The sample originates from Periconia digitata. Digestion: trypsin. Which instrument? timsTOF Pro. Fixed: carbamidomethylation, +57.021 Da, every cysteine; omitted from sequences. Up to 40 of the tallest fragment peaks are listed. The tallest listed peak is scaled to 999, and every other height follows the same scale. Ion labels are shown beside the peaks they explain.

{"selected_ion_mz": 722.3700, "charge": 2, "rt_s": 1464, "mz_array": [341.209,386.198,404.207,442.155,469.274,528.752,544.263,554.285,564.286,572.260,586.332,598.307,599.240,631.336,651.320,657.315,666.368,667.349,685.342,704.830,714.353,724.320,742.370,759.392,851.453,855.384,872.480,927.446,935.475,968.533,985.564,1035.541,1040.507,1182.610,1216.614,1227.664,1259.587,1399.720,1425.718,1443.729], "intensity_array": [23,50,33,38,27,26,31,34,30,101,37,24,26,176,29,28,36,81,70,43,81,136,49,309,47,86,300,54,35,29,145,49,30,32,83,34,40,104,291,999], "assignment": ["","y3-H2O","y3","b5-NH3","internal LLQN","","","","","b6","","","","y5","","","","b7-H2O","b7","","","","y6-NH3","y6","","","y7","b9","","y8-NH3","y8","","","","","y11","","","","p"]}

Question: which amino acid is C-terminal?
Lysine, i.e. K.

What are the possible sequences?
1. SEGGQLLQNIEQK 0.99

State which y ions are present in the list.
y3, y5, y6, y7, y8 and y11.

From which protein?
BRO domain-containing protein 1 (PDIGIT_LOCUS10286, A0A9W4XX71), residues 749 to 761.

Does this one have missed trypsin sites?
No missed sites.